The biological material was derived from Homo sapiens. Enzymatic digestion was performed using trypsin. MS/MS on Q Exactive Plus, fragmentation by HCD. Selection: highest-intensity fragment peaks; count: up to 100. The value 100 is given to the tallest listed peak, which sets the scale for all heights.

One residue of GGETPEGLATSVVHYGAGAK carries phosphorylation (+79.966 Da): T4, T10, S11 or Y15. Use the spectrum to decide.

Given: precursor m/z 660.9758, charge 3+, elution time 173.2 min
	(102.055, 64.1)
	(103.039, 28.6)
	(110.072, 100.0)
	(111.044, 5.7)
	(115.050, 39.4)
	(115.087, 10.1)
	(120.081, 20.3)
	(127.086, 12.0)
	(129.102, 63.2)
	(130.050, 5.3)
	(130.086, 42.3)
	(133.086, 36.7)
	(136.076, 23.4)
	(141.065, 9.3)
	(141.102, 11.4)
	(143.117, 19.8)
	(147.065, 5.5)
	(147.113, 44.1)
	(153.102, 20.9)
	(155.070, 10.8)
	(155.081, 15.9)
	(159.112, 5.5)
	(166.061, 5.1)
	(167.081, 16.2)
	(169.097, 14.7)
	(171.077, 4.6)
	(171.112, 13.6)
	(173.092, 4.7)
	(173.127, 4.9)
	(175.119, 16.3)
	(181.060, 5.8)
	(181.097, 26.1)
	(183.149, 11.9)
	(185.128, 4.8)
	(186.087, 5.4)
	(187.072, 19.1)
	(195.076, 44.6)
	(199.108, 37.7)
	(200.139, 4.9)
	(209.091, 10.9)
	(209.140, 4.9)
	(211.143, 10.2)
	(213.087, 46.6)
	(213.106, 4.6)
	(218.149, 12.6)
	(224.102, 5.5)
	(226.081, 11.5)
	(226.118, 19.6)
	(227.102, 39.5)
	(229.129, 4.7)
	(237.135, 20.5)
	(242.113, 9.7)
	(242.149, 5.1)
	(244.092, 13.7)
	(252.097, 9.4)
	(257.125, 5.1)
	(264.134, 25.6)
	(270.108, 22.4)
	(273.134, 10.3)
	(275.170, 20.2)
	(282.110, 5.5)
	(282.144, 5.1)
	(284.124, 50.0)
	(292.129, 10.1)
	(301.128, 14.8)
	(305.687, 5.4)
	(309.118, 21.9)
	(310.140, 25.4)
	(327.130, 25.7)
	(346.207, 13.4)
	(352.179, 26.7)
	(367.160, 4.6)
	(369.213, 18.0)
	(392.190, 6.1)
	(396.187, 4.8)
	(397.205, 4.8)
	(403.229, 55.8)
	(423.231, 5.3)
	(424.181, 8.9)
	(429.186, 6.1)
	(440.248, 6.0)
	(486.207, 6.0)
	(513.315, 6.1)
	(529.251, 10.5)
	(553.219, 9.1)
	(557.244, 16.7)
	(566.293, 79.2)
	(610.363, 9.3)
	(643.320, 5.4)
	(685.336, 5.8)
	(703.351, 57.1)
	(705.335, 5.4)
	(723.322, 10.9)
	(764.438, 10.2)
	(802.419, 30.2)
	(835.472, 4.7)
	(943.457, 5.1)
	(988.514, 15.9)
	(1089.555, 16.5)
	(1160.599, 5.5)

When tested against y(11) at 1089.555 and y(12) at 1160.599, the placement at T4 holds and the placement at T10 does not. Checked against y(10) at 988.514, y(11) at 1089.555 and y(12) at 1160.599: T4 fits, no fit for S11. For y(6) at 566.293, y(7) at 703.351 and y(8) at 802.419, T4 gives a match and placement on Y15 gives none. The modification resides on T4; written in full, GGET[Phospho]PEGLATSVVHYGAGAK.

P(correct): 0.98
Peak assignments: Imm-H at 110.07, y(6) at 566.29, Imm-E at 102.06, y(1)-H2O at 129.10, y(7) at 703.35, y(5) at 403.23, int PEG at 284.12, y(1) at 147.11, y(1)-NH3 at 130.09, b(2) at 115.05, y(8) at 802.42, y(7)²⁺ at 352.18, b(4)-H3PO4 at 327.13, Imm-Y at 136.08, y(3) at 275.17, y(11) at 1089.56, y(10) at 988.51, b(3) at 244.09, y(4) at 346.21, y(2) at 218.15, b(3)-H2O at 226.08, b(8)-H3PO4 at 723.32, int YGA at 292.13, b(6)-H3PO4 at 553.22, b(5)-H3PO4 at 424.18, int HYGA at 429.19, y(12) at 1160.60, int GAG at 186.09, int SVVH at 423.23, int GAGA at 257.13, int GLA at 242.15, y(2)-H2O at 200.14, int PEGL at 397.21